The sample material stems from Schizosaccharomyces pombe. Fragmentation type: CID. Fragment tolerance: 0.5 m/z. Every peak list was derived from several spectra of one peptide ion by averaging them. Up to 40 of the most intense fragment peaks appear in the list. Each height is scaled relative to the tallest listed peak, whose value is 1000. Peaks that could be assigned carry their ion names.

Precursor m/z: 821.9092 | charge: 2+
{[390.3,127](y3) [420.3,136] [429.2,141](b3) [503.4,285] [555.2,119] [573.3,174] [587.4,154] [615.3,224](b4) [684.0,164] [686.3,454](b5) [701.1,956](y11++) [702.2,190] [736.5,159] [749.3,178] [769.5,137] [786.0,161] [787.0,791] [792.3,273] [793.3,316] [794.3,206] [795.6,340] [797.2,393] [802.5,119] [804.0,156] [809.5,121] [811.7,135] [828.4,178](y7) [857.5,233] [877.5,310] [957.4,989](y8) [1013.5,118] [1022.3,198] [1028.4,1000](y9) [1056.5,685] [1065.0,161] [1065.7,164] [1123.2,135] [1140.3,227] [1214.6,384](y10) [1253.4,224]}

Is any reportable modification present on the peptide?
No, nothing to report.

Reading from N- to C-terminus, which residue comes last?
Lysine, i.e. K.

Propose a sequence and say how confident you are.
IEWWAEPEVINEK [very strong]

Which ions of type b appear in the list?
b3, b4 and b5.

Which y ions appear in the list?
y3, y7, y8, y9, y10 and y11.

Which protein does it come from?
GTPase grn1 (grn1, O74791), residues 435 to 447.

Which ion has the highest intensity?
m/z 1028.4 = y9; the last 9 residues (AEPEVINEK), charge 1+.